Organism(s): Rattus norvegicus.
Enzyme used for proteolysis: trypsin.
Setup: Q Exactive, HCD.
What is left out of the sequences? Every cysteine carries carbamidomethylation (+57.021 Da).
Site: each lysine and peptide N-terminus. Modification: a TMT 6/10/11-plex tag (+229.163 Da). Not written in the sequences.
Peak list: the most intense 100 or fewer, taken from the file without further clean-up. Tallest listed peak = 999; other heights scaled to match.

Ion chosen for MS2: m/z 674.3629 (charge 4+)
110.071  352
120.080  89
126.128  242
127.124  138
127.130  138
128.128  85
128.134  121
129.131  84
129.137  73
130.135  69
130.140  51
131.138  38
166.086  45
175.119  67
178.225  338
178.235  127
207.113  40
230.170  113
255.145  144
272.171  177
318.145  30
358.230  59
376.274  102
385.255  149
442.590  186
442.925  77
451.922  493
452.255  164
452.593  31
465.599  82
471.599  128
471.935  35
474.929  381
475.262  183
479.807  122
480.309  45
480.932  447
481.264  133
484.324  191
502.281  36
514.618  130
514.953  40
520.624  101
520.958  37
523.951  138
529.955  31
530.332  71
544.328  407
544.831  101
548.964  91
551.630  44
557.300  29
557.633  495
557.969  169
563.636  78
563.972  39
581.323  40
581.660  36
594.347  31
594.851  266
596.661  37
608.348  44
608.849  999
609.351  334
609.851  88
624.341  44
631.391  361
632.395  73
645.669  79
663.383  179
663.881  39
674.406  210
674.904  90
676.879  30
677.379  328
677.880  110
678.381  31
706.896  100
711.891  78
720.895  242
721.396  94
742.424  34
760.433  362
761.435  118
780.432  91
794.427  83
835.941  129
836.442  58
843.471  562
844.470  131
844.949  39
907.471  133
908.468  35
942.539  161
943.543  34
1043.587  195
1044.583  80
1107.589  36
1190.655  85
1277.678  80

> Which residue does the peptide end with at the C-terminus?
R (arginine).

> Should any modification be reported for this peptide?
Yes; oxidation on M13.

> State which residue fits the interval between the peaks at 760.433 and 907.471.
That is a gap of 147.038, so it matches methionine (M) with oxidation (residue mass 147.035).

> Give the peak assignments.
immonium H: 110.071
immonium F: 120.080
tag reporter: 126.128
tag reporter: 127.124
tag reporter: 127.130
tag reporter: 128.128
tag reporter: 128.134
tag reporter: 129.131
tag reporter: 129.137
tag reporter: 130.135
tag reporter: 130.140
tag reporter: 131.138
y1: 175.119
tag ion: 230.170
y2-NH3: 255.145
y2: 272.171
b1: 358.230
y3: 385.255
b8(3+): 451.922
b8(3+) isotope: 452.255
b8(3+) 2nd isotope: 452.593
b5(2+): 479.807
b5(2+) isotope: 480.309
b9(3+): 480.932
b9(3+) isotope: 481.264
y4: 484.324
b3: 502.281
b10(3+): 529.955
b6(2+): 544.328
b6(2+) isotope: 544.831
b11(3+): 563.636
b11(3+) isotope: 563.972
b12(3+): 596.661
b7(2+): 608.849
b7(2+) isotope: 609.351
b7(2+) 2nd isotope: 609.851
y5: 631.391
y5 isotope: 632.395
b13(3+): 645.669
b8(2+): 677.379
b8(2+) isotope: 677.880
b8(2+) 2nd isotope: 678.381
b9-H2O(2+): 711.891
b9(2+): 720.895
b9(2+) isotope: 721.396
y6-H2O: 742.424
y6: 760.433
y6 isotope: 761.435
b10(2+): 794.427
b11-H2O(2+): 835.941
b11-H2O(2+) isotope: 836.442
y7-CH4SO: 843.471
y7-CH4SO isotope: 844.470
b11(2+): 844.949
y7: 907.471
y7 isotope: 908.468
y8-CH4SO: 942.539
y8-CH4SO isotope: 943.543
y9-CH4SO: 1043.587
y9-CH4SO isotope: 1044.583
y9: 1107.589
y10-CH4SO: 1190.655
y11-CH4SO: 1277.678

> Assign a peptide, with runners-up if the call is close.
QSGVKEEHSFTVM[+15.9949]EFVLPR
Confidence in the match: firm, 99%